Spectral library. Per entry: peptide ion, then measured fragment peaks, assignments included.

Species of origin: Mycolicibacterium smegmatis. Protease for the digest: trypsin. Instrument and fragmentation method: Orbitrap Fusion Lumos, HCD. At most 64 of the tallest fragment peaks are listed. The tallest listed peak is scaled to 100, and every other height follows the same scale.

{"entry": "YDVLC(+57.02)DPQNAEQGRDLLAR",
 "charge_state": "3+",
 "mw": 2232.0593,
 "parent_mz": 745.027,
 "ms2": [[1707.105, 2], [1633.926, 2], [1465.767, 2], [1356.430, 2], [1271.519, 2], [1035.500, 5, "y18(2+)"], [996.447, 3], [977.986, 9, "y17(2+)"], [928.454, 33, "y16(2+)"], [871.913, 55, "y15(2+)"], [863.902, 3, "y15-17(2+) M+1"], [863.395, 2, "y15-17(2+)"], [791.897, 19, "y14(2+)"], [734.384, 100, "y13(2+)"], [621.829, 2, "y11(2+)"], [568.070, 1], [564.808, 2, "y10(2+)"], [491.248, 3, "b4"], [472.323, 6, "y4"], [439.128, 2], [389.146, 2, "internal-LC(+57.02)D"], [378.165, 20, "b3"], [350.170, 2, "a3"], [311.626, 2], [296.668, 2], [279.096, 22, "b2"], [276.063, 2, "internal-C(+57.02)D"], [251.101, 4, "a2"], [233.091, 4], [185.164, 2], [180.525, 1], [175.118, 3, "y1"], [159.984, 1]]}
Certainty: 99%

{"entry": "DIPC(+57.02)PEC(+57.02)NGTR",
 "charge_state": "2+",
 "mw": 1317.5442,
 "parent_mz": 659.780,
 "ms2": [[1090.435, 14, "y9"], [993.382, 7, "y8"], [833.353, 100, "y7"], [816.329, 2, "y7-17"], [736.301, 2, "y6"], [607.259, 5, "y5"], [545.721, 74, "y9(2+)"], [537.210, 1, "y9-17(2+)"], [497.195, 16, "y8(2+)"], [488.191, 2, "y8-18(2+)"], [417.181, 11, "y7(2+)"], [258.090, 51, "internal-PC(+57.02)"], [230.095, 24, "internal-PC(+57.02)-28"], [229.117, 4, "b2"], [201.122, 23, "a2"], [175.118, 1, "y1"]]}
Certainty: 99%

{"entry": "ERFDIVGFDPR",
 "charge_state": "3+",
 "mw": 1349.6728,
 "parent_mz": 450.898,
 "ms2": [[838.086, 2], [818.415, 2], [760.393, 3, "b6"], [661.327, 43, "b5"], [614.548, 3], [591.285, 17, "y5"], [548.244, 67, "b4"], [530.232, 3, "b4-18"], [463.199, 2], [419.201, 2, "internal-RFD"], [394.738, 2], [353.780, 2], [320.124, 3, "internal-GFD"], [312.885, 2], [272.170, 100, "y2"], [265.087, 3], [263.102, 3, "internal-FD"], [263.070, 4], [255.144, 4, "y2-17"], [178.223, 6], [177.101, 5], [175.118, 10, "y1"], [173.128, 7], [136.075, 3], [120.080, 10, "immonium F"]]}
Certainty: 99%